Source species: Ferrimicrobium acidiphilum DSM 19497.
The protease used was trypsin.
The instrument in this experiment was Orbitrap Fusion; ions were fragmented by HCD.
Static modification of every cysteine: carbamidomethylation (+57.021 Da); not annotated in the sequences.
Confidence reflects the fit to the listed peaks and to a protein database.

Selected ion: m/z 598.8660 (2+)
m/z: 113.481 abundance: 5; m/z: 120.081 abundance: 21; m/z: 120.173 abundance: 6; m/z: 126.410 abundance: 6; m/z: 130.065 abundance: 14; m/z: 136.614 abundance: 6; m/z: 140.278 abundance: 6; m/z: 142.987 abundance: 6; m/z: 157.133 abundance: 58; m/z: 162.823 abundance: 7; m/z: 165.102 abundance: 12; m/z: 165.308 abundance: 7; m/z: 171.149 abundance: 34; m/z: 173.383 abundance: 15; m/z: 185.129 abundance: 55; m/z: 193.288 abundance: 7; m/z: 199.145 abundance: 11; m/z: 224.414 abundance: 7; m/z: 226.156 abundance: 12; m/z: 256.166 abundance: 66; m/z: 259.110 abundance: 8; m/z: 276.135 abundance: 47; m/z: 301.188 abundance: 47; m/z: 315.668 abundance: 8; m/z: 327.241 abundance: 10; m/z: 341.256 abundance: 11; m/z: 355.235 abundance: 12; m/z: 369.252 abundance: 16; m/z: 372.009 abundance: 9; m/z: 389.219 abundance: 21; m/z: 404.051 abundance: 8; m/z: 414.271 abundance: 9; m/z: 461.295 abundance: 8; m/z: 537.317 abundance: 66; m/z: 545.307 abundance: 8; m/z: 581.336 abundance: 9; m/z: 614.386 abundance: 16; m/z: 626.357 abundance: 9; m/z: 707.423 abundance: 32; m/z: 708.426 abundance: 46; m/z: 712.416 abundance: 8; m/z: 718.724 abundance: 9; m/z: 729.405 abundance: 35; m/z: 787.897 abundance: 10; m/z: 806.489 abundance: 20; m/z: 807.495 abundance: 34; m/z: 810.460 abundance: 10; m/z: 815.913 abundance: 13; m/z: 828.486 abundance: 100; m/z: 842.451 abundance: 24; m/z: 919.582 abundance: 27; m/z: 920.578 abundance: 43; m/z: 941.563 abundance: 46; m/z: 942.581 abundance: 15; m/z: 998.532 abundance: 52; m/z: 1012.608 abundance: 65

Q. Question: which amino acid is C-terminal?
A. Glycine (G)

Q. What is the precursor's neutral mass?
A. 1195.717 Da, obtained as 2 × (m/z − 1.00728).

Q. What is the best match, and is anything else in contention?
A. ALAIVDTVLPKG, 99%

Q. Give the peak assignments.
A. a2 (157.133), b2 (185.129), int(PK) (226.156), b3 (256.166), y3 (301.188), a4 (341.256), b4 (369.252), y4 (414.271), y6 (614.386), y7 (729.405), y8-H2O (810.460), y8 (828.486), y9 (941.563), y10 (1012.608)
Probable co-eluting peptide: FQLVGIPPAPR (2+, m/z 597.85): b2 (276.135), b3 (389.219), y5 (537.317), b5 (545.307), y7 (707.423), y8 (806.489)